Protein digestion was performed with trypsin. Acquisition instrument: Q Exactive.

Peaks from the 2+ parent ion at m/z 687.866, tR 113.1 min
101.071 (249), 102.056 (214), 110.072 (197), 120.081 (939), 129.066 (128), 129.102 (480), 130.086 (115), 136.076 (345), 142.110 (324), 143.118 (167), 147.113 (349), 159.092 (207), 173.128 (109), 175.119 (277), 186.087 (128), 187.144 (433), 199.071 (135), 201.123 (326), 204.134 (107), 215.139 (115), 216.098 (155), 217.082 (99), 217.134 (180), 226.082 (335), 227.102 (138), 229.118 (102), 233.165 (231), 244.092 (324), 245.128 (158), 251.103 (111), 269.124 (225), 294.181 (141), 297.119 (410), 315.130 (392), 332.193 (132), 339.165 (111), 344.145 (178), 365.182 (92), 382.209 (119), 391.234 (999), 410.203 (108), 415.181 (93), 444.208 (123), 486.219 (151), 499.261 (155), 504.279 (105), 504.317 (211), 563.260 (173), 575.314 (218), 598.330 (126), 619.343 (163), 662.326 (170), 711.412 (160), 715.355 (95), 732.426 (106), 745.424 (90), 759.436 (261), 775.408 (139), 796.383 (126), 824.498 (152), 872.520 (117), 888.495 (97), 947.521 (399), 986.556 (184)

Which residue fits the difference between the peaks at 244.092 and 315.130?
The difference is 71.038, which corresponds to alanine (A), residue mass 71.037.

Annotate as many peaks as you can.
mz,ion
147.113,y1
294.181,y2
391.234,y3
504.317,y4
619.343,y5
732.426,y6
947.521,y8
244.092,b2
315.130,b3
129.102,y1-H2O
130.086,y1-NH3
226.082,b2-H2O
297.119,b3-H2O
410.203,b4-H2O
102.056,a1
216.098,a2
444.208,internal SQLD
101.071,imm Q
120.081,imm F

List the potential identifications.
{"ENALSQLDIPFK": 0.99}

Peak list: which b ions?
b2 and b3.

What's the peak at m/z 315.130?
m/z 315.130 = b3; the first 3 residues (ENA), charge 1+.

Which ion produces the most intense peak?
The identity of the m/z 391.234 peak is y3: the last 3 residues (PFK), charge 1+.

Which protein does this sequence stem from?
Vacuolar protein sorting 13 homolog A (vps13a, A0A8P4KI59), residues 45 to 56.